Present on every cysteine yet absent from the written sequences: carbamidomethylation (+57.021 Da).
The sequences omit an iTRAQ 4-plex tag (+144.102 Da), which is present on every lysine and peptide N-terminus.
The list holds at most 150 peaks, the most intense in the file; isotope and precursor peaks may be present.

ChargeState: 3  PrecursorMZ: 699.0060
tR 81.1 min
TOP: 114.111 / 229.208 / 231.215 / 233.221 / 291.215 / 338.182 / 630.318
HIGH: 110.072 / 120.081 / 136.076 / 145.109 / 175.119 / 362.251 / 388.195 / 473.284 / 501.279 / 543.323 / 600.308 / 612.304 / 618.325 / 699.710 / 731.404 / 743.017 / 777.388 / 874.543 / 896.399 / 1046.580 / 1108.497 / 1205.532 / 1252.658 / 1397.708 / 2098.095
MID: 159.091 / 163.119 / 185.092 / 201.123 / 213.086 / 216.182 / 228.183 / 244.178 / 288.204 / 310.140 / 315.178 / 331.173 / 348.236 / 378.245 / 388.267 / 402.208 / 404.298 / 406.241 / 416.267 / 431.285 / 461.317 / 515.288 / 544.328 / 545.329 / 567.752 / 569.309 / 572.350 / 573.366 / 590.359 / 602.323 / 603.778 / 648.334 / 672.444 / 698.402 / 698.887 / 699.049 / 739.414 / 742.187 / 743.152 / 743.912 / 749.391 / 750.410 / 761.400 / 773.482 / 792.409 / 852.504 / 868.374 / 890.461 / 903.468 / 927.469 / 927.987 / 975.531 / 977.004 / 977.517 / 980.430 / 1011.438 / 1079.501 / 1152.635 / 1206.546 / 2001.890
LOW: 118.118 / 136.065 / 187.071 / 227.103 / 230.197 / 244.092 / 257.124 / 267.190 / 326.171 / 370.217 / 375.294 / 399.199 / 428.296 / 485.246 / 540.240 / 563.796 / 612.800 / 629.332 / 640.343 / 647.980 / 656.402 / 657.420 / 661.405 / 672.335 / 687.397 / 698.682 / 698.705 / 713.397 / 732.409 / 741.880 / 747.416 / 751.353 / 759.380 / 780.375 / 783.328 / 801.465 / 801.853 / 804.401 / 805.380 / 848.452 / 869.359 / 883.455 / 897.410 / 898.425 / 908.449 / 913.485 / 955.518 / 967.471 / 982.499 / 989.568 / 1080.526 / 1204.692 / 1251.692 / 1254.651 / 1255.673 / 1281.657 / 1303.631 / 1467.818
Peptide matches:
1. AN(+0.98)GIEFLPPDINESDYR [confident, 98%]
Modified residues: deamidation on N2; Formula: C90[13C]3H139N22[15N]O32; Intensity explained: 33%; Bonds covered: 13 of 16; Observed mass: 2093.996 Da
Fragment ions: 114.111 (tag reporter), 120.081 (immonium F), 136.076 (immonium Y), 145.109 (cleaved tag), 175.119 (y1), 310.140 (int PPD), 326.171 (int PDI), 331.173 (b2), 338.182 (y2), 388.195 (b3), 473.284 (a4), 501.279 (b4), 540.240 (y4), 602.323 (a5), 612.304 (b5-H2O), 630.318 (b5), 749.391 (a6), 759.380 (b6-H2O), 777.388 (b6), 783.328 (y6), 896.399 (y7), 897.410 (y7+i), 1011.438 (y8), 1108.497 (y9), 1205.532 (y10)

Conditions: In terms of species, the sample is from Neisseria gonorrhoeae. The sample: material: cells; medium: GC agar; time: 20 h growth; extract: whole-cell lysate, tryptic peptides; itraq channels: reference strain ATCC 49226 (114) and three cephalosporin-resistant clinical isolates (115, 116, 117). The peptides result from digestion with trypsin. Run on Q Exactive.